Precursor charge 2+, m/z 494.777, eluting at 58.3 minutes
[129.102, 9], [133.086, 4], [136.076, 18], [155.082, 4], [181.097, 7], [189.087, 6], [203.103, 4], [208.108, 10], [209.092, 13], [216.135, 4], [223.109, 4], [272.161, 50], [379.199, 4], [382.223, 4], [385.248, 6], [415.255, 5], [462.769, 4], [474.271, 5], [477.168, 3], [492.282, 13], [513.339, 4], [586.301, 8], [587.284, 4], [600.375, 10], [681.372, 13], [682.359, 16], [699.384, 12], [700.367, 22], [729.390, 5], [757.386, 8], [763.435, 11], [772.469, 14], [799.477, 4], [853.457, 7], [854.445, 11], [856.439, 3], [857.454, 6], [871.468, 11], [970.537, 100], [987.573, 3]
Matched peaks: 272.161 [y3] | 385.248 [y4] | 513.339 [y5] | 600.375 [y6] | 763.435 [y7] | 382.223 [y7++] | 871.468 [b8] | 208.108 [b2-H2O] | 209.092 [b2-NH3] | 586.301 [b5-H2O] | 587.284 [b5-NH3] | 699.384 [b6-H2O] | 700.367 [b6-NH3] | 853.457 [b8-H2O] | 854.445 [b8-NH3] | 155.082 [internal PG] | 216.135 [internal SK] | 379.199 [internal YSK] | 492.282 [internal YSKL] | 136.076 [Y immonium]
Potential peptides:
- QPYSKLPGV, probability 99%
Modified residues: none; Molecular formula: C46H73N11O13; Calculated monoisotopic mass: 987.5389 Da; Bonds covered: 6 of 8; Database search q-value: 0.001

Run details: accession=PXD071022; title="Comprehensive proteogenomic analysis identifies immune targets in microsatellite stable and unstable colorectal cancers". The sample was obtained from Homo sapiens. The sample: material: primary tumor tissue (large intestine); clinical group: mucinous adenocarcinoma; extract: HLA class I peptides (W6/32 immunoprecipitation). There was no protease digestion in this experiment. Instrument used: Orbitrap Ascend.